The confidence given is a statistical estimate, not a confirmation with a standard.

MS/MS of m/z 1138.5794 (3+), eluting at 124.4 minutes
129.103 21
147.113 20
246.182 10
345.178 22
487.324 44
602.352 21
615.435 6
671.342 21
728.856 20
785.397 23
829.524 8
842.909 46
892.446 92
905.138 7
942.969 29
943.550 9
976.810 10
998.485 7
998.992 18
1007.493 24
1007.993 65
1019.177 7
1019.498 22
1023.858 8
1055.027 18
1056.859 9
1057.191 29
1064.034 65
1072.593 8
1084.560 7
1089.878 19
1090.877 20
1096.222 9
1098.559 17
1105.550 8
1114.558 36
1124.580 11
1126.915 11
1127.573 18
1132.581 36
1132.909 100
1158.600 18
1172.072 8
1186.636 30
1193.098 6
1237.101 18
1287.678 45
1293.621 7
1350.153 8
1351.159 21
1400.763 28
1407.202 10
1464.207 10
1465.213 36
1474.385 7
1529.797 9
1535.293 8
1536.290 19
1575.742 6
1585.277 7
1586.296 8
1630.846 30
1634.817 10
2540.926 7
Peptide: KTDKPRQEDKDDLDVTELTNEDLLDQLVK
ID confidence: 99%
Next best: n/a
Calculated mass: 3412.7209 Da | Error: -1.3 ppm | Intensity explained: 69% | Source protein: Lamina-associated polypeptide 2, isoform alpha (TMPO, P42166) | Location: 98-126 | Species: Homo sapiens | Observed mass: 3412.716 Da | Residues whose order the peaks leave open: K1-D3, K4-D9, K10-D11, Q26-L27
Annotation: parent-17^3+ (1132.909), b15^2+ (892.446), b18^2+ (1064.034), b14^2+ (842.909), y11 (1287.678), y4 (487.324), b19^2+ (1114.558), parent-18^3+ (1132.581), y10 (1186.636), y14 (1630.846), b16^2+ (942.969), y12 (1400.763), b17^2+ (1007.493), b13^2+ (785.397), b3 (345.178), y1-18 (129.103), y5 (602.352), b11^2+ (671.342), b12^2+ (728.856), y1 (147.113), y20^2+ (1158.600), b18-18^2+ (1055.027), b17-17^2+ (998.992), b9 (1098.559), y2 (246.182), b25^2+ (1464.207), y28-17^2+ (1634.817), y8 (943.550), y13 (1529.797), y26^2+ (1535.293), b19-18^2+ (1105.550), y26^3+ (1023.858), b23^2+ (1350.153), y9 (1072.593), b17-18^2+ (998.485), b22^2+ (1293.621)

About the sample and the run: organism=Homo sapiens. The sample: strain: K562; material: nuclear fraction; extract: total protein; method: nanoLC-MS/MS Q Exactive Plus, data-dependent; fraction: unfractionated. Enzymatic digestion was performed using trypsin. The fragmentation method was HCD.